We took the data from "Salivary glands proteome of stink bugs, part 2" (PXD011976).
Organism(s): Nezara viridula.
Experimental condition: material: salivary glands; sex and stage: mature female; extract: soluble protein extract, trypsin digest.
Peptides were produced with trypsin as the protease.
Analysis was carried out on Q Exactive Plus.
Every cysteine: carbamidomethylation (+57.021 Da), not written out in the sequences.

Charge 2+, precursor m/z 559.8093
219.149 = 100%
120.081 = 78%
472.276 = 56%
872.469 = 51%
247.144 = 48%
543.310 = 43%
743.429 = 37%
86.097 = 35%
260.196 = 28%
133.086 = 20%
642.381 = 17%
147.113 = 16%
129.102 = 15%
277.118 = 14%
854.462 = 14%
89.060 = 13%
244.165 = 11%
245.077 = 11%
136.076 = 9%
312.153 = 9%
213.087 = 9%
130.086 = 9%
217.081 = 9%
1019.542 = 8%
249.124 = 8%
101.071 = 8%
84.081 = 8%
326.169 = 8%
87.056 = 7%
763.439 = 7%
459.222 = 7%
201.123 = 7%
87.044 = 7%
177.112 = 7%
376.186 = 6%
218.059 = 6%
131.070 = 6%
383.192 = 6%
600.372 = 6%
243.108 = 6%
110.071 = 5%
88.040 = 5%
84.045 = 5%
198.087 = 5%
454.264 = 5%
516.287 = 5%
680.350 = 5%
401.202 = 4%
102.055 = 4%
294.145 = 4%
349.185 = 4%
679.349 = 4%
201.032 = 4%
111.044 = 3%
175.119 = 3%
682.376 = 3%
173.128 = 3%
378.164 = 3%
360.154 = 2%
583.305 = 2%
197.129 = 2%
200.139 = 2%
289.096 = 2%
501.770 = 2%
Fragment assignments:
| m/z | ion |
|---|---|
| 147.113 | y1 |
| 260.196 | y2 |
| 472.276 | y4 |
| 543.310 | y5 |
| 642.381 | y6 |
| 743.429 | y7 |
| 872.469 | y8 |
| 1019.542 | y9 |
| 247.144 | b2 |
| 376.186 | b3 |
| 129.102 | y1-H2O |
| 130.086 | y1-NH3 |
| 454.264 | y4-H2O |
| 854.462 | y8-H2O |
| 459.222 | b4-H2O |
| 219.149 | a2 |
| 173.128 | internal TV-CO |
| 201.123 | internal TV |
| 213.087 | internal PD |
| 249.124 | internal FE-CO |
| 277.118 | internal FE |
| 326.169 | internal PDL |
| 360.154 | internal FET-H2O |
| 378.164 | internal FET |
| 383.192 | internal VAPD |
| 401.202 | internal ETVA |
| 84.045 | immonium E-H2O |
| 84.081 | immonium K-NH3 |
| 86.097 | immonium L/I |
| 88.040 | immonium D |
| 102.055 | immonium E |
| 120.081 | immonium F |
Assignment: VFETVAPDLK (confidence 99%)
Mods: none; Molecular formula: C52H83N11O16; Calculated mass: 1117.6019 Da; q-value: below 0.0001; Protein: tRNA-binding domain-containing protein (NEZAVI_LOCUS10840, A0A9P0MR43); Organism: Nezara viridula; Measured neutral mass: 1117.604 Da